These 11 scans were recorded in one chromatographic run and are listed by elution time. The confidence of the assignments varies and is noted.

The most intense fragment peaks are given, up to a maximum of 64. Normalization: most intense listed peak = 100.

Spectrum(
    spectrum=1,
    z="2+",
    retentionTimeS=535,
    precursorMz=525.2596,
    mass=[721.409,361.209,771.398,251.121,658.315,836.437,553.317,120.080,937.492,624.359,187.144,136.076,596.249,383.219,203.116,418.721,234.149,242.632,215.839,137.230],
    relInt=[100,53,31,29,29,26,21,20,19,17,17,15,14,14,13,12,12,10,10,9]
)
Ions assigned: immonium F at 120.080; y2 at 234.149; a2 at 251.121; y6 at 658.315; y7 at 771.398
Top hit: FMIAHSESK (0.90)

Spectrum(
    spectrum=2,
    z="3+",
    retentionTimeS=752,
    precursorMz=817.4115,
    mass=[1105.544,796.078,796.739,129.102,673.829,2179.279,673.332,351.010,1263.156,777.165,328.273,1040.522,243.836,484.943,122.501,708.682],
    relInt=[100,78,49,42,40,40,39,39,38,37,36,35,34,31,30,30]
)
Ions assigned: y1-H2O at 129.102; b11^2 at 673.332; b11^2 isotope at 673.829; precursor-CH4SO^3 at 796.078; y18^2 at 1040.522; y10 at 1105.544
Top hit: KIEQENM(+15.99)KAEKPEFNVGDTVK (0.60)

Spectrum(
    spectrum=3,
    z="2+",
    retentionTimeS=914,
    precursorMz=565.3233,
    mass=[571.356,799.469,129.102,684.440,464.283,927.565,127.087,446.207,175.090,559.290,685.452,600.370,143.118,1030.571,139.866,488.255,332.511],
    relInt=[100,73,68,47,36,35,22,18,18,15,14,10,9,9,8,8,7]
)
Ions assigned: a2 at 175.090; b4 at 446.207; y8^2 at 464.283; internal MKDL at 488.255; b5 at 559.290; y5 at 571.356; y6 at 684.440; y7 at 799.469; y8 at 927.565
Top hit: AMKDLPVTVR (0.90)

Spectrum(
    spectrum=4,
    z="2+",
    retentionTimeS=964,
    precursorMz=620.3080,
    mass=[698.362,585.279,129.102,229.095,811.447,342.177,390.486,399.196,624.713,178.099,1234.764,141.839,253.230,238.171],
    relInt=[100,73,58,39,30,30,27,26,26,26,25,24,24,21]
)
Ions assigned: y1-H2O at 129.102; internal NN at 229.095; internal NNI at 342.177; y3 at 399.196; y4 at 585.279; y5 at 698.362; y6 at 811.447
Top hit: EANNIIWDHK (0.90)

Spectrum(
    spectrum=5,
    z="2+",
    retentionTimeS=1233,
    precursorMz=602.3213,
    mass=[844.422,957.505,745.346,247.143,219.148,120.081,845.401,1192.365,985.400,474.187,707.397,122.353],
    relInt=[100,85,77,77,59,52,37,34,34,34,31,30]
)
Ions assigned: immonium F at 120.081; a2 at 219.148; b2 at 247.143; y6 at 745.346; y7 at 844.422; y8 at 957.505
Top hit: VFLVETNPER (0.90)

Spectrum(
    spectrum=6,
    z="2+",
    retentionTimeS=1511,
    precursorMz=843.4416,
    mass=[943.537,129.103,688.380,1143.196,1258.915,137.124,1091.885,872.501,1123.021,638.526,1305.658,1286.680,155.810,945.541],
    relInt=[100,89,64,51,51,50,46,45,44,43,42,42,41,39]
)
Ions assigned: a2 at 129.103; y6 at 688.380; y8 at 872.501; y9 at 943.537; y12 at 1286.680
Top hit: VGATADDIAAIGITNQR (0.90)

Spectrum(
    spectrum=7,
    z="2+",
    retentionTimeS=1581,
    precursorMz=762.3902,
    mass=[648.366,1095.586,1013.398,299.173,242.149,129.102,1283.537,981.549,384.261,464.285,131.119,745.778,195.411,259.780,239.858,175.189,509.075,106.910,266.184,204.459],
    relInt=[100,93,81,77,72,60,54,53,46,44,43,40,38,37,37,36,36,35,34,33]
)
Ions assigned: y6 at 648.366; y9 at 981.549; y10 at 1095.586
Top hit: ADLENGYLTITASR (0.60)

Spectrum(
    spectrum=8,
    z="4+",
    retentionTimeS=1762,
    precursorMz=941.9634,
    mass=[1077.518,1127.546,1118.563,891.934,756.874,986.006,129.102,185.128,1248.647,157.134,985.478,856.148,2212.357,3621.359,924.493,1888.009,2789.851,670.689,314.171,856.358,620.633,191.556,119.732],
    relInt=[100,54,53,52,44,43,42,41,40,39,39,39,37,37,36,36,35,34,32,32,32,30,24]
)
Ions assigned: y1-H2O at 129.102; a2 at 157.134; b2 at 185.128; b3 at 314.171; b13^2 at 756.874; y15^2 at 891.934; y18^2 at 1077.518; y9 at 1118.563
Top hit: ALEMKPLETQENQVANWEYATTVPVKDDRM(+15.99)NK (0.60)

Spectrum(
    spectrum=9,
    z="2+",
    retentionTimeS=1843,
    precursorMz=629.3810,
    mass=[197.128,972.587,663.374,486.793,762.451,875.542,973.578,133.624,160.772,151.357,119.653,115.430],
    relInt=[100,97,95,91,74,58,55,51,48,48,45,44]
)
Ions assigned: b2-H2O at 197.128; y10^2 at 486.793; y7 at 663.374; y8 at 762.451; y9 at 875.542; y10 at 972.587
Top hit: LTAPLVFAGAVAK (0.90)

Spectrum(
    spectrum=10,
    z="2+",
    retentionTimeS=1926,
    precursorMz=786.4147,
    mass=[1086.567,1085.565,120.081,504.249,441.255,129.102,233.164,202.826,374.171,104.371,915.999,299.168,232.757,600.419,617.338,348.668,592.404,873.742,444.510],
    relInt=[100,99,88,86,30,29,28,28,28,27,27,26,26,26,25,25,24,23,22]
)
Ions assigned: immonium F at 120.081; y1-H2O at 129.102; b3 at 374.171; y4 at 504.249; y5 at 617.338; y10 at 1085.565; y10 isotope at 1086.567
Top hit: EPFIPGVNTIPEMK (0.90)

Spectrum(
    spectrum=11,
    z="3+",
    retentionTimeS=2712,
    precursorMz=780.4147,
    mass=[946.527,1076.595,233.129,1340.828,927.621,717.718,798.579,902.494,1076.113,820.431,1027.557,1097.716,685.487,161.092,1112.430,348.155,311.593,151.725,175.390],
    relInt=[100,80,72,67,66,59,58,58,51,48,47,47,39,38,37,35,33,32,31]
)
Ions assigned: a2 at 161.092; internal SPY at 348.155; y6 at 685.487; y20^3 at 717.718; y7 at 798.579; y17^2 at 902.494; y8 at 927.621; y19^2 at 1027.557; y10 at 1097.716; y13 at 1340.828
Top hit: TSPYSFQGMGADGLELLLLAKK (0.90)

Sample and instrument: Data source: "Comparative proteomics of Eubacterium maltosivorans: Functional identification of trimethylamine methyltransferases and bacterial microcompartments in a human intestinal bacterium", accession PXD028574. Origin (species): Eubacterium maltosivorans. Cell pellets were sonicated, reduced (DTT), denatured (urea), alkylated (acrylamide), cleaned up by PAC on speedbeads, trypsin-digested overnight; peptides analysed by nanoLC-MS/MS on an Orbitrap Exploris 480. Experimental condition: material: cells; medium: basal medium with 2.5 g/L peptone and 2.5 g/L yeast extract; treatment: carnitine; dose: 20 mM; time: late exponential phase. Digest: trypsin. Tandem mass spectra were obtained on Orbitrap Exploris 480 by means of HCD fragmentation.